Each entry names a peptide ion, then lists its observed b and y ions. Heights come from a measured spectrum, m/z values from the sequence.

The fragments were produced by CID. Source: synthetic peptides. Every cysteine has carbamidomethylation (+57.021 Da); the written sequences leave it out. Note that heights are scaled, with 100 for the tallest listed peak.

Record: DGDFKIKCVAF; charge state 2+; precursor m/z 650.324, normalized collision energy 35
237.123 7 [y2+]
288.083 29 [b3+]
336.192 1 [y3+]
402.716 2 [b7++]
433.252 3 [y7++]
435.151 14 [b4+]
482.731 6 [b8++]
496.222 16 [y4+]
506.786 56 [y8++]
532.266 19 [b9++]
563.246 10 [b5+]
564.299 12 [y9++]
567.784 64 [b10++]
592.810 100 [y10++]
624.317 29 [y5+]
676.330 38 [b6+]
737.401 30 [y6+]
804.425 15 [b7+]
865.496 18 [y7+]
964.456 5 [b8+]
1012.565 4 [y8+]
1063.524 17 [b9+]
1134.561 3 [b10+]

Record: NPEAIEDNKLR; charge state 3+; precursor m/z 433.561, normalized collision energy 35
212.103 12 [b2+]
265.674 94 [y4++]
288.203 12 [y2+]
323.188 38 [y5++]
341.146 12 [b3+]
387.709 100 [y6++]
412.183 6 [b4+]
416.298 50 [y3+]
444.251 38 [y7++]
479.769 62 [y8++]
544.291 62 [y9++]
592.817 31 [y10++]
769.336 12 [b7+]

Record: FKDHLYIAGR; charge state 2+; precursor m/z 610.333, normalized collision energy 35
175.119 3 [y1+]
232.140 5 [y2+]
276.171 17 [b2+]
303.178 14 [y3+]
391.198 20 [b3+]
402.706 2 [b6++]
415.238 22 [y7++]
416.262 29 [y4+]
459.248 4 [b7++]
472.751 27 [y8++]
523.277 10 [b9++]
528.257 30 [b4+]
536.799 42 [y9++]
579.325 99 [y5+]
641.341 28 [b5+]
692.409 53 [y6+]
804.404 18 [b6+]
829.468 74 [y7+]
917.488 12 [b7+]
944.495 100 [y8+]
988.525 9 [b8+]
1045.547 12 [b9+]
1072.590 2 [y9+]

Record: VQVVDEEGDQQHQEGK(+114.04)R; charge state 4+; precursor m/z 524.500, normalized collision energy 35
228.134 16 [b2+]
327.203 15 [b3+]
375.523 4 [y8+++]
413.866 5 [y9+++]
426.271 17 [b4+]
432.873 33 [y10+++]
434.723 6 [y6++]
474.278 2 [y3+]
475.887 10 [y11+++]
498.752 7 [y7++]
518.901 2 [y12+++]
541.298 10 [b5+]
557.244 5 [y13+++]
562.781 12 [y8++]
590.266 22 [y14+++]
603.321 1 [y4+]
620.295 12 [y9++]
623.289 77 [y15+++]
640.961 6 [b16+++]
648.806 100 [y10++]
665.975 3 [y16+++]
670.341 16 [b6+]
713.327 9 [y11++]
777.848 3 [y12++]
799.383 4 [b7+]
835.362 15 [y13++]

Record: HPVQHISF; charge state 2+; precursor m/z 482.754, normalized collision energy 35
166.086 11 [y1+]
231.627 5 [b4++]
235.119 17 [b2+]
253.118 35 [y2+]
300.156 23 [b5++]
316.164 4 [y5++]
334.187 2 [b3+]
356.698 54 [b6++]
365.698 2 [y6++]
366.202 7 [y3+]
400.214 100 [b7++]
414.224 29 [y7++]
462.246 7 [b4+]
503.261 4 [y4+]
599.305 43 [b5+]
631.320 2 [y5+]
712.389 38 [b6+]
730.388 9 [y6+]
799.421 2 [b7+]
827.441 23 [y7+]

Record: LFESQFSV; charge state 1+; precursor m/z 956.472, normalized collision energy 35
352.187 2 [y3+]
390.202 8 [b3+]
477.234 8 [b4+]
480.245 6 [y4+]
567.277 12 [y5+]
605.293 47 [b5+]
696.320 10 [y6+]
752.361 100 [b6+]
839.393 54 [b7+]
843.388 2 [y7+]

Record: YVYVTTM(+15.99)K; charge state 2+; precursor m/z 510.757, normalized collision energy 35
263.139 28 [b2+]
294.148 2 [y2+]
298.160 1 [y5++]
379.691 6 [y6++]
395.196 5 [y3+]
426.202 12 [b3+]
496.244 15 [y4+]
525.271 5 [b4+]
595.312 13 [y5+]
626.318 3 [b5+]
758.375 100 [y6+]
857.444 2 [y7+]
874.401 1 [b7+]

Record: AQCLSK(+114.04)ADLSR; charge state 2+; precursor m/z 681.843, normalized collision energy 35
200.103 4 [b2+]
262.151 12 [y2+]
360.134 22 [b3+]
375.235 26 [y3+]
401.697 2 [b6++]
437.216 1 [b7++]
445.738 4 [y7++]
473.218 10 [b4+]
490.262 35 [y4+]
560.250 12 [b5+]
561.299 61 [y5+]
582.296 100 [y9++]
646.325 6 [y10++]
802.388 16 [b6+]
803.437 34 [y6+]
873.425 16 [b7+]
890.469 82 [y7+]
988.452 18 [b8+]
1003.553 32 [y8+]
1101.536 13 [b9+]
1163.584 42 [y9+]
1188.568 7 [b10+]